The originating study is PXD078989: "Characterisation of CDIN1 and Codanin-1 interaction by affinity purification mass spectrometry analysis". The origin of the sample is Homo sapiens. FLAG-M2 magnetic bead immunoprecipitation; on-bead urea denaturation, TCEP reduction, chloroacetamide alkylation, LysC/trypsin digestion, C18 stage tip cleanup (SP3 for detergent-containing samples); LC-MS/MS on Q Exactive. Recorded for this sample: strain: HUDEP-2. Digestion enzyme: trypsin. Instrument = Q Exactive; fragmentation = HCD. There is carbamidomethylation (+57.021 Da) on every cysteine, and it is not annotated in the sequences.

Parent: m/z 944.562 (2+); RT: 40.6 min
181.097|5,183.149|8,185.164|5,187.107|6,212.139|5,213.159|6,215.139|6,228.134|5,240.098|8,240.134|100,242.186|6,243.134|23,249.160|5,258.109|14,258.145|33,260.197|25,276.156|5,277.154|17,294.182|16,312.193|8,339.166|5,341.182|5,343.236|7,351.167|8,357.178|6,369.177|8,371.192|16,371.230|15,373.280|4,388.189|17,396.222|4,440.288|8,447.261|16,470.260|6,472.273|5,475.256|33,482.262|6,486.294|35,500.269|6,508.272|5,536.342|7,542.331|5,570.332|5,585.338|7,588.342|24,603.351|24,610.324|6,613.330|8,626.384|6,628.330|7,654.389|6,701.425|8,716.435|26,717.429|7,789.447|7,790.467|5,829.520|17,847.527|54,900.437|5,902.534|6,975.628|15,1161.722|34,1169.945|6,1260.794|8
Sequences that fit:
1. GTVLEQVSVKPTLYIIK (very strong, 99%)
Chemical formula: C88H150N20O25 | Theoretical neutral mass: 1887.1081 Da | Explained intensity: 70% | Backbone bonds with an ion: 10 of 16 | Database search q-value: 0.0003 | Protein match: Spindlin-4 (SPIN4, Q56A73) | Residues: 61-77 | Organism: Homo sapiens | Precursor neutral mass: 1887.109 Da | Residues the ladder does not order: G1-V3, S8-V9, P11-L13, I16-K17
Fragment annotation:
- 260.197: y(2)
- 373.280: y(3)
- 536.342: y(4)
- 847.527: y(7)
- 975.628: y(8)
- 1161.722: y(10)
- 1260.794: y(11)
- 258.145: b(3)
- 371.230: b(4)
- 500.269: b(5)
- 628.330: b(6)
- 242.186: y(2)-H2O
- 829.520: y(7)-H2O
- 240.134: b(3)-H2O
- 482.262: b(5)-H2O
- 610.324: b(6)-H2O
- 343.236: a(4)
- 185.164: VL-CO internal
- 187.107: VS internal
- 213.159: VL internal
- 215.139: TL internal
- 228.134: QV internal
- 240.098: EQ-H2O internal
- 243.134: LE internal
- 249.160: LY-CO internal
- 258.109: EQ internal
- 277.154: LY internal
- 294.182: PTL-H2O internal
- 312.193: PTL internal
- 339.166: EQV-H2O internal
- 357.178: EQV internal
- 371.192: LEQ internal
- 440.288: KPTL internal
- 470.260: VLEQ internal
- 475.256: PTLY internal
- 588.342: PTLYI internal
- 701.425: PTLYII internal